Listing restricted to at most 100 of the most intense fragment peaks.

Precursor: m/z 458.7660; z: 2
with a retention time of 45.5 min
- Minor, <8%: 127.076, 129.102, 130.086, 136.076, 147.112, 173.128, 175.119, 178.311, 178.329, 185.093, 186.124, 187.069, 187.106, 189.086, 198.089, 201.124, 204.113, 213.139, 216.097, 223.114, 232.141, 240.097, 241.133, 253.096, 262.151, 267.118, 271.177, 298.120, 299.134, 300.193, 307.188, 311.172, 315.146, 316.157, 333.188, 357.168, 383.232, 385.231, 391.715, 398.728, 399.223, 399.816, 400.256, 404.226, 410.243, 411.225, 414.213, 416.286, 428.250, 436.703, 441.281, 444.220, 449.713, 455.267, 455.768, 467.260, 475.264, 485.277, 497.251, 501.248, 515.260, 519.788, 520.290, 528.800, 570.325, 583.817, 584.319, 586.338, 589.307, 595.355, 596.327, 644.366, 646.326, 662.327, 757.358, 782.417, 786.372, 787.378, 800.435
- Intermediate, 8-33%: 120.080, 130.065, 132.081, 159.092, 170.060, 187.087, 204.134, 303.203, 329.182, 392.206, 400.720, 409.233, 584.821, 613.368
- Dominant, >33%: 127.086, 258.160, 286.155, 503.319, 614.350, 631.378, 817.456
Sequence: VWQSLVGK (prob. 99%)
Modified residues: none
Molecular formula: C43H69N11O11
Error: -0.4 ppm
Bonds covered: 7 of 7
Precursor neutral mass: 915.517 Da
Peak identities: [(129.102, "y1-H2O"), (130.086, "y1-NH3"), (147.112, "y1"), (159.092, "W immonium"), (173.128, "SL-CO internal"), (186.124, "y2-H2O"), (187.106, "y2-NH3"), (198.089, "QS-H2O internal"), (201.124, "SL internal"), (204.134, "y2"), (216.097, "QS internal"), (258.160, "a2"), (286.155, "b2"), (300.193, "SLV internal"), (303.203, "y3"), (307.188, "y6-H2O²⁺"), (311.172, "QSL-H2O internal"), (315.146, "WQ internal"), (329.182, "QSL internal"), (400.720, "y7-NH3²⁺"), (409.233, "y7²⁺"), (414.213, "b3"), (416.286, "y4"), (428.250, "QSLV internal"), (501.248, "b4"), (503.319, "y5"), (515.260, "WQSL internal"), (613.368, "y6-H2O"), (614.350, "y6-NH3"), (631.378, "y6"), (800.435, "y7-NH3"), (817.456, "y7")]

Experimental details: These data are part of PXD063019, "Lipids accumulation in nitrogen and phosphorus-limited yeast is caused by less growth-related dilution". The study's record names Yarrowia lipolytica and Rhodotorula toruloides. The sample: strain: IFO0880; material: cells; method: label-free data-dependent acquisition, Orbitrap Fusion Lumos. Protein digestion was performed with trypsin. For these spectra the fragmentation method was HCD.